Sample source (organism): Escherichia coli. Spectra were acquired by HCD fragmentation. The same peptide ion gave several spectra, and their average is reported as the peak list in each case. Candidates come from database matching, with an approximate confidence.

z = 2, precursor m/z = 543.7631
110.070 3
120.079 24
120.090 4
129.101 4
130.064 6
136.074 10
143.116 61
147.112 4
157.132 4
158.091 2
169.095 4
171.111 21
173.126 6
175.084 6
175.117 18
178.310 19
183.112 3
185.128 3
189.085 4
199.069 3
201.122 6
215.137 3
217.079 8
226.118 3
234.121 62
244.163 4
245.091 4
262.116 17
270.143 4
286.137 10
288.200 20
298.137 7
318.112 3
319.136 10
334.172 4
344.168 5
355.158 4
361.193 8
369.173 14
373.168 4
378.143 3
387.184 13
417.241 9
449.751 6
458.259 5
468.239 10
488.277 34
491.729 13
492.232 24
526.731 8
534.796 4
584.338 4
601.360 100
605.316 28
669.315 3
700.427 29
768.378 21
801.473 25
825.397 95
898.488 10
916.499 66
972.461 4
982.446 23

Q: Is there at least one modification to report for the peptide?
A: No, none.

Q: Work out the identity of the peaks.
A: y1 +R = 175.117; y2 +W = 361.193; y3 +M = 492.232; y4 +L = 605.316; y5 +Y = 768.378; y6 +G = 825.397; y7 +F = 972.461; b2 +NF = 262.116; b3 +G = 319.136; y1-17 = 158.091; y2-17 = 344.168; b2-17 = 245.091; a2 = 234.121; internal GYL = 334.172; imm(F) = 120.079; imm(Y) = 136.074

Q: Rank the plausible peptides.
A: NFGYLMWR
Confidence in the match: 99%

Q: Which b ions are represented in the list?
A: b2 and b3.

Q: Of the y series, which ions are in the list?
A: y1, y2, y3, y4, y5, y6 and y7.